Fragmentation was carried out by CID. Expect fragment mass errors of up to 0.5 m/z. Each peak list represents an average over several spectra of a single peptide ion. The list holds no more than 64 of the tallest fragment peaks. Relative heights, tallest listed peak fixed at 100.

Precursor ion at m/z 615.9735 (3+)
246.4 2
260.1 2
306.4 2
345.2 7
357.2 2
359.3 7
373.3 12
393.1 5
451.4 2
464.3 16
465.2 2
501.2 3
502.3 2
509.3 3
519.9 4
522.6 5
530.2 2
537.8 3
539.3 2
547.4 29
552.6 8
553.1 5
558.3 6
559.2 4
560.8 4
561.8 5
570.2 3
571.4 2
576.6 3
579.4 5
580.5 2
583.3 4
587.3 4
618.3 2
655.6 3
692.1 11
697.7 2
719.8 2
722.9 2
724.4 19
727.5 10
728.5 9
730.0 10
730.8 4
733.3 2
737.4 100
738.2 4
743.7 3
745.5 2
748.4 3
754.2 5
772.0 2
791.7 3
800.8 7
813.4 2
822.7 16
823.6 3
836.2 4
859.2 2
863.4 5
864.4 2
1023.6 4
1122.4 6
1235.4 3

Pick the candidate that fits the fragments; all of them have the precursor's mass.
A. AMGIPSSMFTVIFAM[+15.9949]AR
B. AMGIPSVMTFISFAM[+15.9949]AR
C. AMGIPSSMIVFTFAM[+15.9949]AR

A, namely AMGIPSSMFTVIFAM[+15.9949]AR. Matched b and y ions stand at 13 for A, 10 for B and 10 for C.

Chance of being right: 99%
Peak labels: y(3) (393.1) | y(4) (464.3) | y(6) (724.4) | y(13)^2 (737.4) | y(15)^2 (822.7) | b(3) (260.1) | b(4) (373.3) | b(10) (1023.6) | b(11) (1122.4) | b(11)^2 (561.8) | b(12)^2 (618.3) | b(13)^2 (692.1) | b(14)^2 (727.5) | b(6)-H2O (539.3) | y(4) iso1 (465.2)